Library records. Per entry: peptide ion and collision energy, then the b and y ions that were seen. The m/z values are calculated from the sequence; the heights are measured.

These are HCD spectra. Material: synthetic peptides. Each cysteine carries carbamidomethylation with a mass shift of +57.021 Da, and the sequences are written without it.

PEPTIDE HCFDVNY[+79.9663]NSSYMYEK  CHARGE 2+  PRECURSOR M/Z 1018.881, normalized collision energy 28
Masse 147.1128 Int. 19 "y1"
Masse 276.1554 Int. 32 "y2"
Masse 298.0968 Int. 100 "b2"
Masse 439.2187 Int. 51 "y3"
Masse 445.1653 Int. 20 "b3"
Masse 560.1922 Int. 33 "b4"
Masse 570.2592 Int. 36 "y4"
Masse 609.2077 Int. 8 "b9(2+)"
Masse 659.2606 Int. 23 "b5"
Masse 733.3225 Int. 20 "y5"
Masse 820.3546 Int. 18 "y6"
Masse 907.3866 Int. 19 "y7"
Masse 1016.3332 Int. 18 "b7"
Masse 1021.4295 Int. 19 "y8"
Masse 1304.4402 Int. 6 "b10"
Masse 1378.5021 Int. 31 "y10"
Masse 1467.5035 Int. 9 "b11"
Masse 1477.5706 Int. 28 "y11"
Masse 1592.5974 Int. 21 "y12"
Masse 1598.5439 Int. 8 "b12"
Masse 1739.6659 Int. 21 "y13"
Masse 1899.6965 Int. 7 "y14"

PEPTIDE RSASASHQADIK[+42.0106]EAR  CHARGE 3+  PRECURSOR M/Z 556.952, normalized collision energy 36
Masse 158.0924 Int. 4 "b3(2+)"
Masse 175.1190 Int. 15 "y1"
Masse 246.1561 Int. 34 "y2"
Masse 329.6978 Int. 2 "y5(2+)"
Masse 349.1725 Int. 32 "b7(2+)"
Masse 375.1987 Int. 11 "y3"
Masse 402.2096 Int. 3 "b4"
Masse 413.2017 Int. 62 "b8(2+)"
Masse 448.7203 Int. 13 "b9(2+)"
Masse 473.2467 Int. 18 "b5"
Masse 506.2338 Int. 42 "b10(2+)"
Masse 545.3042 Int. 27 "y4"
Masse 555.2885 Int. 9 "y9(2+)"
Masse 560.2787 Int. 100 "b6"
Masse 562.7758 Int. 7 "b11(2+)"
Masse 598.8046 Int. 2 "y10(2+)"
Masse 647.8286 Int. 5 "b12(2+)"
Masse 658.3882 Int. 49 "y5"
Masse 697.3376 Int. 57 "b7"
Masse 712.3499 Int. 5 "b13(2+)"
Masse 713.3577 Int. 1 "y13(2+)"
Masse 756.8737 Int. 1 "y14(2+)"
Masse 773.4152 Int. 53 "y6"
Masse 844.4523 Int. 99 "y7"
Masse 972.5109 Int. 47 "y8"
Masse 1011.4603 Int. 4 "b10"
Masse 1109.5698 Int. 3 "y9"
Masse 1124.5443 Int. 2 "b11"

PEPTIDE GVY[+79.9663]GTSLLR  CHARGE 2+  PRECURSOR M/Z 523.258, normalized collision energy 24
Masse 157.0972 Int. 28 "b2"
Masse 175.1190 Int. 8 "y1"
Masse 288.2030 Int. 7 "y2"
Masse 400.1268 Int. 23 "b3"
Masse 401.2871 Int. 5 "y3"
Masse 445.2126 Int. 2 "y7(2+)"
Masse 457.1483 Int. 4 "b4"
Masse 488.3191 Int. 14 "y4"
Masse 494.7468 Int. 15 "y8(2+)"
Masse 558.1960 Int. 4 "b5"
Masse 589.3668 Int. 9 "y5"
Masse 646.3882 Int. 33 "y6"
Masse 758.3121 Int. 1 "b7"
Masse 871.3961 Int. 7 "b8"
Masse 889.4179 Int. 100 "y7"

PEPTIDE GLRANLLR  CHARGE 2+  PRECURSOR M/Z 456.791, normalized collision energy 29
Masse 171.1128 Int. 19 "b2"
Masse 175.1190 Int. 100 "y1"
Masse 288.2030 Int. 9 "y2"
Masse 313.1927 Int. 6 "b6(2+)"
Masse 327.2139 Int. 12 "b3"
Masse 371.7378 Int. 6 "y6(2+)"
Masse 398.2510 Int. 1 "b4"
Masse 401.2871 Int. 6 "y3"
Masse 428.2798 Int. 2 "y7(2+)"
Masse 512.2939 Int. 18 "b5"
Masse 515.3300 Int. 18 "y4"
Masse 586.3671 Int. 56 "y5"
Masse 625.3780 Int. 56 "b6"
Masse 738.4621 Int. 63 "b7"

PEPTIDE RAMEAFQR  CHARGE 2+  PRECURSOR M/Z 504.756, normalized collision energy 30
Masse 175.1190 Int. 100 "y1"
Masse 228.1455 Int. 5 "b2"
Masse 280.1365 Int. 2 "b5(2+)"
Masse 303.1775 Int. 7 "y2"
Masse 353.6707 Int. 6 "b6(2+)"
Masse 359.1860 Int. 7 "b3"
Masse 417.7000 Int. 2 "b7(2+)"
Masse 450.2459 Int. 6 "y3"
Masse 488.2286 Int. 60 "b4"
Masse 521.2831 Int. 56 "y4"
Masse 559.2657 Int. 72 "b5"
Masse 650.3256 Int. 13 "y5"
Masse 706.3341 Int. 69 "b6"
Masse 781.3661 Int. 31 "y6"
Masse 834.3927 Int. 55 "b7"
Masse 852.4033 Int. 70 "y7"

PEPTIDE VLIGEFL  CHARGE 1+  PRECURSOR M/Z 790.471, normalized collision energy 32
Masse 132.1019 Int. 9 "y1"
Masse 213.1598 Int. 100 "b2"
Masse 279.1703 Int. 61 "y2"
Masse 326.2438 Int. 10 "b3"
Masse 383.2653 Int. 14 "b4"
Masse 408.2129 Int. 3 "y3"
Masse 465.2344 Int. 6 "y4"
Masse 512.3079 Int. 17 "b5"
Masse 578.3184 Int. 13 "y5"
Masse 659.3763 Int. 5 "b6"
Masse 691.4025 Int. 2 "y6"

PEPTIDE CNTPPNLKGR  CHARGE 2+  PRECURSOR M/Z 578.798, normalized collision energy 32
Masse 175.1190 Int. 12 "y1"
Masse 232.1404 Int. 13 "y2"
Masse 275.0808 Int. 45 "b2"
Masse 342.7112 Int. 6 "y6(2+)"
Masse 360.2354 Int. 4 "y3"
Masse 376.1285 Int. 28 "b3"
Masse 391.2376 Int. 55 "y7(2+)"
Masse 441.7614 Int. 11 "y8(2+)"
Masse 684.4152 Int. 26 "y6"
Masse 781.4679 Int. 100 "y7"
Masse 882.5156 Int. 20 "y8"

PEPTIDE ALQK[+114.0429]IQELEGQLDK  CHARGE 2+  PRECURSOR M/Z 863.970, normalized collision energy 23
Masse 147.1128 Int. 10 "y1"
Masse 185.1284 Int. 9 "b2"
Masse 262.1397 Int. 21 "y2"
Masse 313.1870 Int. 18 "b3"
Masse 375.2238 Int. 18 "y3"
Masse 555.3250 Int. 36 "b4"
Masse 560.3038 Int. 47 "y5"
Masse 668.4090 Int. 68 "b5"
Masse 689.3464 Int. 40 "y6"
Masse 707.8804 Int. 26 "y11(2+)"
Masse 733.4041 Int. 6 "b12(2+)"
Masse 771.9097 Int. 89 "y12(2+)"
Masse 790.9175 Int. 7 "b13(2+)"
Masse 796.4676 Int. 27 "b6"
Masse 802.4305 Int. 30 "y7"
Masse 828.4518 Int. 11 "y13(2+)"
Masse 925.5101 Int. 24 "b7"
Masse 931.4731 Int. 46 "y8"
Masse 1038.5942 Int. 22 "b8"
Masse 1059.5317 Int. 100 "y9"
Masse 1167.6368 Int. 31 "b9"
Masse 1172.6157 Int. 70 "y10"
Masse 1224.6583 Int. 7 "b10"
Masse 1352.7168 Int. 16 "b11"
Masse 1414.7537 Int. 27 "y11"
Masse 1465.8009 Int. 16 "b12"
Masse 1580.8279 Int. 6 "b13"

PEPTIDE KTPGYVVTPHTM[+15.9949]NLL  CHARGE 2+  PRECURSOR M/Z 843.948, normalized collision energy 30
Masse 132.1019 Int. 2 "y1"
Masse 230.1499 Int. 45 "b2"
Masse 245.1860 Int. 3 "y2"
Masse 327.2027 Int. 2 "b3"
Masse 359.2289 Int. 3 "y3"
Masse 506.2643 Int. 6 "y4"
Masse 540.7955 Int. 5 "b10(2+)"
Masse 547.2875 Int. 7 "b5"
Masse 591.3193 Int. 6 "b11(2+)"
Masse 646.3559 Int. 11 "b6"
Masse 664.8370 Int. 8 "b12(2+)"
Masse 721.8585 Int. 21 "b13(2+)"
Masse 729.3765 Int. 63 "y13(2+)"
Masse 744.3709 Int. 18 "y6"
Masse 745.4243 Int. 11 "b7"
Masse 778.4005 Int. 31 "b14(2+)"
Masse 779.9003 Int. 15 "y14(2+)"
Masse 841.4236 Int. 100 "y7"
Masse 846.4720 Int. 17 "b8"
Masse 942.4713 Int. 45 "y8"
Masse 1041.5398 Int. 40 "y9"
Masse 1080.5836 Int. 9 "b10"
Masse 1140.6082 Int. 24 "y10"
Masse 1181.6313 Int. 6 "b11"
Masse 1303.6715 Int. 8 "y11"
Masse 1360.6930 Int. 9 "y12"
Masse 1457.7457 Int. 21 "y13"

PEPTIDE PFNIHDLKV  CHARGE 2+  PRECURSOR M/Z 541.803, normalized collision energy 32
Masse 118.0863 Int. 12 "y1"
Masse 245.1284 Int. 60 "b2"
Masse 246.1812 Int. 59 "y2"
Masse 305.1608 Int. 7 "b5(2+)"
Masse 359.1714 Int. 100 "b3"
Masse 359.2653 Int. 37 "y3"
Masse 362.6743 Int. 57 "b6(2+)"
Masse 419.2163 Int. 6 "b7(2+)"
Masse 472.2554 Int. 23 "b4"
Masse 474.2922 Int. 13 "y4"
Masse 483.2638 Int. 42 "b8(2+)"
Masse 493.2769 Int. 14 "y8(2+)"
Masse 609.3143 Int. 19 "b5"
Masse 611.3511 Int. 48 "y5"
Masse 724.3413 Int. 88 "b6"
Masse 837.4254 Int. 62 "b7"
Masse 838.4781 Int. 76 "y7"
Masse 985.5466 Int. 57 "y8"

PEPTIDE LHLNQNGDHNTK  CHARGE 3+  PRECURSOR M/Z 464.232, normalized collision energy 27
Masse 147.1128 Int. 7 "y1"
Masse 248.1605 Int. 7 "y2"
Masse 250.1348 Int. 16 "y4(2+)"
Masse 251.1503 Int. 100 "b2"
Masse 303.6715 Int. 3 "b5(2+)"
Masse 307.6483 Int. 3 "y5(2+)"
Masse 336.1590 Int. 10 "y6(2+)"
Masse 360.6930 Int. 1 "b6(2+)"
Masse 362.2034 Int. 10 "y3"
Masse 364.2343 Int. 21 "b3"
Masse 393.1805 Int. 7 "y7(2+)"
Masse 457.2097 Int. 6 "y8(2+)"
Masse 478.2773 Int. 11 "b4"
Masse 499.2623 Int. 20 "y4"
Masse 514.2312 Int. 27 "y9(2+)"
Masse 515.2466 Int. 3 "b9(2+)"
Masse 570.7733 Int. 84 "y10(2+)"
Masse 572.2681 Int. 6 "b10(2+)"
Masse 606.3358 Int. 16 "b5"
Masse 614.2892 Int. 13 "y5"
Masse 622.7920 Int. 6 "b11(2+)"
Masse 639.3027 Int. 21 "y11(2+)"
Masse 671.3107 Int. 30 "y6"
Masse 720.3787 Int. 1 "b6"
Masse 785.3536 Int. 16 "y7"
Masse 892.4272 Int. 3 "b8"
Masse 913.4122 Int. 6 "y8"
Masse 1027.4552 Int. 1 "y9"

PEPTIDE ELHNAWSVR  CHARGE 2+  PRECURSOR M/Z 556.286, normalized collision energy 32
Masse 175.1190 Int. 13 "y1"
Masse 243.1339 Int. 1 "b2"
Masse 274.1874 Int. 3 "y2"
Masse 283.1401 Int. 2 "b5(2+)"
Masse 361.2194 Int. 12 "y3"
Masse 380.1928 Int. 20 "b3"
Masse 435.2225 Int. 100 "y7(2+)"
Masse 491.7645 Int. 10 "y8(2+)"
Masse 494.2358 Int. 4 "b4"
Masse 565.2729 Int. 4 "b5"
Masse 618.3358 Int. 39 "y5"
Masse 732.3787 Int. 88 "y6"
Masse 751.3522 Int. 2 "b6"
Masse 869.4377 Int. 22 "y7"

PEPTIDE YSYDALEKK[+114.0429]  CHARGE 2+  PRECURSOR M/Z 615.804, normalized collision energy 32
Masse 251.1026 Int. 86 "b2"
Masse 261.1557 Int. 31 "y1"
Masse 389.2507 Int. 79 "y2"
Masse 490.7560 Int. 4 "y7(2+)"
Masse 518.2933 Int. 53 "y3"
Masse 529.1929 Int. 12 "b4"
Masse 534.2720 Int. 2 "y8(2+)"
Masse 600.2300 Int. 4 "b5"
Masse 631.3774 Int. 60 "y4"
Masse 702.4145 Int. 92 "y5"
Masse 817.4414 Int. 100 "y6"
Masse 980.5048 Int. 84 "y7"
Masse 1067.5367 Int. 63 "y8"